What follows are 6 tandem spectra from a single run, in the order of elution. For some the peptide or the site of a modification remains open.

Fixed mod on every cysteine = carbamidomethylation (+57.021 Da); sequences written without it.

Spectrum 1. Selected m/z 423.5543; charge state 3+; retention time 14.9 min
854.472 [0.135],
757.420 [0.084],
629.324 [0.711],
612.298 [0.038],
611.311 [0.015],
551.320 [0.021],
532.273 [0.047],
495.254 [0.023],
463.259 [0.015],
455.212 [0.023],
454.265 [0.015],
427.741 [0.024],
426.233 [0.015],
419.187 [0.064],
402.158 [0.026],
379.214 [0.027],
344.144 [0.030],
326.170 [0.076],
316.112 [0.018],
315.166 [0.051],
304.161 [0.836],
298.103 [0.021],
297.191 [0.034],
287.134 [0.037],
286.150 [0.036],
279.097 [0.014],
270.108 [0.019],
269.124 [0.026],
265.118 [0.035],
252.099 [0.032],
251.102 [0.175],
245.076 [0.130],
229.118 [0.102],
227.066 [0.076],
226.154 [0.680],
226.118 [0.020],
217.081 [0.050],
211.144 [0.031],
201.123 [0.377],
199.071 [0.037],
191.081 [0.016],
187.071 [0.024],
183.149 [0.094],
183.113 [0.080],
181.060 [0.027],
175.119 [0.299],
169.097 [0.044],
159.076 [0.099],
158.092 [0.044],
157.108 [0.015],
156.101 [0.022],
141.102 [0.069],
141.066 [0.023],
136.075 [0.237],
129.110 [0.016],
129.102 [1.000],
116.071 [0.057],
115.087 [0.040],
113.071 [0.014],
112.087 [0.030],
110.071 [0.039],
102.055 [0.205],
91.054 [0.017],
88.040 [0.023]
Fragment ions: 175.119 [y1 +R], 304.161 [y2 +E], 419.187 [y3 +D], 532.273 [y4 +I], 629.324 [y5 +P], 315.166 [y5 2+], 757.420 [y6 +K], 379.214 [y6 2+], 854.472 [y7 +P], 427.741 [y7 2+], 463.259 [y8 2+ +A], 229.118 [b2 +VE], 344.144 [b3 +D], 157.108 [y1-H2O], 158.092 [y1-NH3], 286.150 [y2-H2O], 287.134 [y2-NH3], 402.158 [y3-NH3], 611.311 [y5-H2O], 612.298 [y5-NH3], 201.123 [a2], 141.102 [int AP-CO], 159.076 [int DA-CO], 169.097 [int AP], 183.149 [int PI-CO], 187.071 [int DA], 211.144 [int PI], 217.081 [int ED-CO], 226.154 [int PK], 227.066 [int ED-H2O], 245.076 [int ED], 297.191 [int APK], 298.103 [int EDA-H2O], 316.112 [int EDA], 326.170 [int PID], 454.265 [int KPID], 455.212 [int PIDE], 551.320 [int PKPID], 88.040 [imm D], 102.055 [imm E], 112.087 [imm R-NH3]
Putative IDs:
* VEDAPKPIDER: 99%
Modified residues: none; Formula: C54H89N15O20; Calculated monoisotopic mass: 1267.6408 Da; Measured neutral mass: 1267.641 Da

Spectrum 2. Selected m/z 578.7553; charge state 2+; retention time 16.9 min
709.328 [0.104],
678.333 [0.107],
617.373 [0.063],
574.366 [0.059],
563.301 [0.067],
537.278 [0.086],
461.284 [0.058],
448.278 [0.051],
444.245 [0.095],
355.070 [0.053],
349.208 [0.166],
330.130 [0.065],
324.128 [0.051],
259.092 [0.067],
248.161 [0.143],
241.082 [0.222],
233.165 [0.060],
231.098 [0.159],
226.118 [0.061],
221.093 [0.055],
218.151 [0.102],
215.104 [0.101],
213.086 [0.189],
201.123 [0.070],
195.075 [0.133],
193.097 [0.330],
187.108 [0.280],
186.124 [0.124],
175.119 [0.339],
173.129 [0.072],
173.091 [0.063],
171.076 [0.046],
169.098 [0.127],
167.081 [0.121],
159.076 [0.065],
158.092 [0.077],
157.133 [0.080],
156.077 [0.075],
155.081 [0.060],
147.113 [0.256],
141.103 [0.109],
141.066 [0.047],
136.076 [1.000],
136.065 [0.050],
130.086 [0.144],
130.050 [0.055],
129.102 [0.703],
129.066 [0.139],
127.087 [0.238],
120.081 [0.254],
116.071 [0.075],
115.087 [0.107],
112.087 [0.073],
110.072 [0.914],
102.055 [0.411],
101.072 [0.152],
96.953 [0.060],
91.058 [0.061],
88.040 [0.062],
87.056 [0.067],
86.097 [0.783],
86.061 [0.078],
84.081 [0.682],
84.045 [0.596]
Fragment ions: 147.113 [y1 +K], 248.161 [y2 +T], 349.208 [y3 +T], 448.278 [y4 +V], 563.301 [y5 +D], 678.333 [y6 +D], 259.092 [b2 +EE], 129.102 [y1-H2O], 130.086 [y1-NH3], 241.082 [b2-H2O], 102.055 [a1], 231.098 [a2], 330.130 [int DDV], 84.045 [imm E-H2O], 84.081 [imm K-NH3], 88.040 [imm D], 136.076 [imm Y]
Putative IDs:
* EEGYDDVTTK: 95%
Modified residues: none; Formula: C48H73N11O22; Calculated monoisotopic mass: 1155.4932 Da; Measured neutral mass: 1155.496 Da

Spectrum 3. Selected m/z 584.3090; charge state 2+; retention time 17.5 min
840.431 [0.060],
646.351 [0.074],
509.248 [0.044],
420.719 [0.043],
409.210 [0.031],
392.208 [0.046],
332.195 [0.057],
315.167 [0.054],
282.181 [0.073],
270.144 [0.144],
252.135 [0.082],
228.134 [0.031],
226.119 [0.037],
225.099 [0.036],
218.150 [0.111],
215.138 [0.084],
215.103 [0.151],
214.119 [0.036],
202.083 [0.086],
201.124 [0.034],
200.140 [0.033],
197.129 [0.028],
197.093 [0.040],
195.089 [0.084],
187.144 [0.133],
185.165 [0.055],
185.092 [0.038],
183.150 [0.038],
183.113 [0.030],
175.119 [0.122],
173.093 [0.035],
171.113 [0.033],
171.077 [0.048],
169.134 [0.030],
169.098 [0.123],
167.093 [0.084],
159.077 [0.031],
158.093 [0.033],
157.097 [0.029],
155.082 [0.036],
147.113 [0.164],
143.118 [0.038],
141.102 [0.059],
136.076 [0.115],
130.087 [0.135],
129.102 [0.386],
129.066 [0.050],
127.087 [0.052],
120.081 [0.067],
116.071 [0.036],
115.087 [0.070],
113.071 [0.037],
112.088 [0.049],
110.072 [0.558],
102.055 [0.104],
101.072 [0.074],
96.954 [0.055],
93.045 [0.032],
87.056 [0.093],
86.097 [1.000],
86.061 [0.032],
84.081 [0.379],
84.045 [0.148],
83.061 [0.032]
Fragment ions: 147.113 [y1 +K], 218.150 [y2 +A], 332.195 [y3 +N], 646.351 [y6 +SNL], 392.208 [y7 2+ +H], 840.431 [y8 +G], 420.719 [y8 2+], 215.103 [b2 +(+42.01)-AT], 129.102 [y1-H2O], 130.087 [y1-NH3], 200.140 [y2-H2O], 201.124 [y2-NH3], 315.167 [y3-NH3], 197.093 [b2-H2O], 86.061 [a1], 143.118 [int IG-CO], 167.093 [int GH-CO], 171.113 [int IG], 187.144 [int TI-CO], 195.089 [int GH], 197.129 [int TI-H2O], 202.083 [int SN], 215.138 [int TI], 225.099 [int HS], 228.134 [int NL], 84.081 [imm K-NH3], 86.097 [imm L/I], 87.056 [imm N], 110.072 [imm H]
Putative IDs:
* (+42.01)-ATIGHSNLNAK: 99%
Modified residues: acetylation on the N-terminus; Formula: C49H82N16O17; Calculated monoisotopic mass: 1166.6044 Da; Measured neutral mass: 1166.603 Da

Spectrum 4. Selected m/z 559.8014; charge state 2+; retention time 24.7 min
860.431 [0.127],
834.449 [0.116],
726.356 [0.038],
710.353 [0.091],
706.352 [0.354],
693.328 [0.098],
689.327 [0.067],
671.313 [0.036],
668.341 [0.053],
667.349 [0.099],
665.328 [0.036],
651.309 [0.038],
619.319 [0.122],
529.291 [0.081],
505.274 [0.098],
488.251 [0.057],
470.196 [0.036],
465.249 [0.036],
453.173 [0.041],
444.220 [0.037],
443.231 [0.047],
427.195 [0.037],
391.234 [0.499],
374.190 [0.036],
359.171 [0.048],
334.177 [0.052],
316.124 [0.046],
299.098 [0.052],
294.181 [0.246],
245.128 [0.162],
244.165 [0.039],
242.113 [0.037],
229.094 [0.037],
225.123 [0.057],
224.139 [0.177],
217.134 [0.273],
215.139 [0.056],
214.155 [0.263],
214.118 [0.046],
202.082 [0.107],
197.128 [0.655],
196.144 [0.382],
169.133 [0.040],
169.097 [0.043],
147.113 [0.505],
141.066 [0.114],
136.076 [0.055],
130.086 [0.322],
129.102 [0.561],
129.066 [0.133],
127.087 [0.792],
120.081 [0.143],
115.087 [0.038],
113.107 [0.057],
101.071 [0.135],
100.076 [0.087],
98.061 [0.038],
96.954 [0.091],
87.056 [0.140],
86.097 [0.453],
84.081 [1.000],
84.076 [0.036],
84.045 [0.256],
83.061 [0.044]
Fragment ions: no assignments
Putative IDs: unknown
Measured neutral mass: 1117.588 Da

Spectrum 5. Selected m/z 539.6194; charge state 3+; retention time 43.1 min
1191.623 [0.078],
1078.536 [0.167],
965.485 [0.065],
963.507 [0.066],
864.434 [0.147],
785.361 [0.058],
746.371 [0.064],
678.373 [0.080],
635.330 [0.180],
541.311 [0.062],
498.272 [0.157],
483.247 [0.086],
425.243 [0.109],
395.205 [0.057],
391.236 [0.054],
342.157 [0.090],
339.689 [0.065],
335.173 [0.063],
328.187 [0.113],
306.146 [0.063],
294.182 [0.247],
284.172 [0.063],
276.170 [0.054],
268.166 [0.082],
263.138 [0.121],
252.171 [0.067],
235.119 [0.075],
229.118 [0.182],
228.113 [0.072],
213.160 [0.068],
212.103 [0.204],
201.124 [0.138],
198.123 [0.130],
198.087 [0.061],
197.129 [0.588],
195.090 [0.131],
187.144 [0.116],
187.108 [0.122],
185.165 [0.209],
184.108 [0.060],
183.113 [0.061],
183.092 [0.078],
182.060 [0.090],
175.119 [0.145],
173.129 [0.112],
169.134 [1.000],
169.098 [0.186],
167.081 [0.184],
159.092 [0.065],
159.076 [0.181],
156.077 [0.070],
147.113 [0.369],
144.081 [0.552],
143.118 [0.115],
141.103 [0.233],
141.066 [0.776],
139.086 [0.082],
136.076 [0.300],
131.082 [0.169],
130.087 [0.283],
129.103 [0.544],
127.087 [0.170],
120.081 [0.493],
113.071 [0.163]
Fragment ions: 147.113 [y1 +K], 294.182 [y2 +F], 498.272 [y4 +GF], 635.330 [y5 +H], 864.434 [y7 +TQ], 963.507 [y8 +V], 1078.536 [y9 +D], 1191.623 [y10 +I], 159.076 [b2 +GT], 129.103 [y1-H2O], 130.087 [y1-NH3], 276.170 [y2-H2O], 746.371 [y6-NH3], 141.066 [b2-H2O], 212.103 [b3-H2O], 131.082 [a2], 268.166 [int APV], 328.187 [int VID], 342.157 [int HGF], 425.243 [int PVID], 120.081 [imm F]
Putative IDs:
* GTAPVIDVTQHGFFK: 99%
Modified residues: none; Formula: C75H113N19O21; Calculated monoisotopic mass: 1615.8358 Da; Measured neutral mass: 1615.836 Da

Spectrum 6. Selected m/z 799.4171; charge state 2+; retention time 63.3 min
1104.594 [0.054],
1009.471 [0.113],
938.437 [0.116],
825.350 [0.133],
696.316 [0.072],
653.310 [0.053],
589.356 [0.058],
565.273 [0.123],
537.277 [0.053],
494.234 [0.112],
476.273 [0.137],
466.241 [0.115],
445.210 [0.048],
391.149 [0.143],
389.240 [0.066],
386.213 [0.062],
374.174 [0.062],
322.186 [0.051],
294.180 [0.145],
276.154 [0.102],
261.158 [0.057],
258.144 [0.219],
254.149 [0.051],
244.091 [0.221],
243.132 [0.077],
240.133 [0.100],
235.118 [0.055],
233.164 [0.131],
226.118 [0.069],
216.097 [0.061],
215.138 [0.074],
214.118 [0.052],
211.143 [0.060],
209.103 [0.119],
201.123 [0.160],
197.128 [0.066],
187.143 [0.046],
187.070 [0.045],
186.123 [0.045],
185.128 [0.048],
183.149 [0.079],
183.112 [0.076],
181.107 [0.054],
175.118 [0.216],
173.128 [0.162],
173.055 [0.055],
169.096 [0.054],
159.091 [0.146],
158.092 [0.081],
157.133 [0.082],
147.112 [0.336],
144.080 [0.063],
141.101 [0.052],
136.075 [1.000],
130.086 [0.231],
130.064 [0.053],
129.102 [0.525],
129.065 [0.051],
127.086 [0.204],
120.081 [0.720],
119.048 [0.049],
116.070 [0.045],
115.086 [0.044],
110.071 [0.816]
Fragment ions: 147.112 [y1 +K], 276.154 [y2 +E], 389.240 [y3 +L], 476.273 [y4 +S], 589.356 [y5 +L], 1104.594 [y10], 173.055 [b2 +GD], 244.091 [b3 +A], 494.234 [b5 +LH], 565.273 [b6 +A], 696.316 [b7 +M], 825.350 [b8 +E], 938.437 [b9 +L], 1009.471 [b10 +A], 129.102 [y1-H2O], 130.086 [y1-NH3], 258.144 [y2-H2O], 216.097 [a3], 466.241 [a5], 537.277 [a6], 322.186 [int ALH], 374.174 [int MEL], 445.210 [int AMEL], 110.071 [imm H]
Putative IDs:
* GDALHAMELALSLEK: 99%
Modified residues: none; Formula: C69H116N18O23S; Calculated monoisotopic mass: 1596.8181 Da; Measured neutral mass: 1596.820 Da

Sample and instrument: Digestion: trypsin. Fragmentation was carried out by HCD.